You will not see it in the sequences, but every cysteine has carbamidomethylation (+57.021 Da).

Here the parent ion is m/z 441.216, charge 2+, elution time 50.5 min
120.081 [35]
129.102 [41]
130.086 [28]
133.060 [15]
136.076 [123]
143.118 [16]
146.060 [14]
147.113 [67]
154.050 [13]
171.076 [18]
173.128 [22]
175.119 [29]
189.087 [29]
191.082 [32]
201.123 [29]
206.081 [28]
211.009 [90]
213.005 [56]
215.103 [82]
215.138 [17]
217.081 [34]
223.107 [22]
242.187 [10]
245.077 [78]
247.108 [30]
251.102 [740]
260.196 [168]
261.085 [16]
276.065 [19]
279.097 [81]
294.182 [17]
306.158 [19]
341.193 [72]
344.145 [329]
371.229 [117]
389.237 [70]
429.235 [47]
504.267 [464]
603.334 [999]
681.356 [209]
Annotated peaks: 147.113 (y_1); 260.196 (y_2); 389.237 (y_3); 504.267 (y_4); 603.334 (y_5); 279.097 (b_2); 129.102 (y_1-H2O); 130.086 (y_1-NH3); 242.187 (y_2-H2O); 371.229 (y_3-H2O); 261.085 (b_2-H2O); 251.102 (a_2); 215.103 (internal VD); 217.081 (internal DE-CO); 245.077 (internal DE); 344.145 (internal VDE); 136.076 (immonium Y)
Best candidate: DYVDEIK [high, 99%]
Modifications: none
Backbone bonds with an ion: 5 of 6
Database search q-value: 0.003
Measured neutral mass: 880.417 Da
Cleavage: one end was not made by the enzyme

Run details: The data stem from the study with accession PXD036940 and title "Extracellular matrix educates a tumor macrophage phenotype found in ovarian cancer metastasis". The biological material was derived from Homo sapiens. Experimental condition: clinical group: ovarian cancer metastasis; extract: ECM enrichment, urea solubilization, trypsin digest. enzyme=trypsin. Run on Q Exactive.